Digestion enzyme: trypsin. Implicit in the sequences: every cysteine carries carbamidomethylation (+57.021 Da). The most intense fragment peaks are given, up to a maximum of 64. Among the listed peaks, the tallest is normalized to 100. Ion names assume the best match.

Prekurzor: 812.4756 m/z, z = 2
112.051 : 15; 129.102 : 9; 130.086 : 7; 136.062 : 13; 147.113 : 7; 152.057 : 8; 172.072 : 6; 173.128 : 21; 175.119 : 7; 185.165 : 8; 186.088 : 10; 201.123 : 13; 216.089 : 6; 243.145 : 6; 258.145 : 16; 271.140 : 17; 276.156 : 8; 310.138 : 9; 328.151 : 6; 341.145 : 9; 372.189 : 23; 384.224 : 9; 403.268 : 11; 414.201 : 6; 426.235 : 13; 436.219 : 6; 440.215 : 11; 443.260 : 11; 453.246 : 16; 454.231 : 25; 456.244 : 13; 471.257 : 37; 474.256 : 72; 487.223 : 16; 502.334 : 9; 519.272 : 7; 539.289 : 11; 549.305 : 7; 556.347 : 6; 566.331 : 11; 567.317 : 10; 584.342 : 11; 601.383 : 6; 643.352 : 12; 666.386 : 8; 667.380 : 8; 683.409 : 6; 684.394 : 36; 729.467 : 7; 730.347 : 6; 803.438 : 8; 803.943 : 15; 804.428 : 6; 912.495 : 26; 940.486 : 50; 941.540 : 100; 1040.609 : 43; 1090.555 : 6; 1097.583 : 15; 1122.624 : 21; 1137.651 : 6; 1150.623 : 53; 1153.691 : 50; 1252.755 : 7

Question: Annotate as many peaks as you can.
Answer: {"y1": 147.113, "y3": 403.268, "y4": 502.334, "y6": 729.467, "y8": 941.540, "y9": 1040.609, "y10": 1153.691, "y11": 1252.755, "b2": 201.123, "b3": 258.145, "b4": 372.189, "b5": 471.257, "b6": 584.342, "b7": 683.409, "b11": 1122.624, "y1-H2O": 129.102, "y1-NH3": 130.086, "b5-H2O": 453.246, "b5-NH3": 454.231, "b6-H2O": 566.331, "b6-NH3": 567.317, "b7-NH3": 666.386, "a2": 173.128, "a5": 443.260, "a6": 556.347, "internal GN": 172.072, "internal GNV": 271.140, "internal PDQ": 341.145, "internal LGNV": 384.224, "internal VPDQ": 440.215, "internal PDQVVK": 667.380}

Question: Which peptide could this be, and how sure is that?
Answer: SLGNVIVPDQVVKQK
Confidence in the match: 0.99
Likely interfering peptide: RSGADVSGPIPLPTEK [z=2] - y2 276.156, y4 474.256, b5 487.223, y6 684.394, b8 730.347, b10 940.486, y11 1137.651, b12 1150.623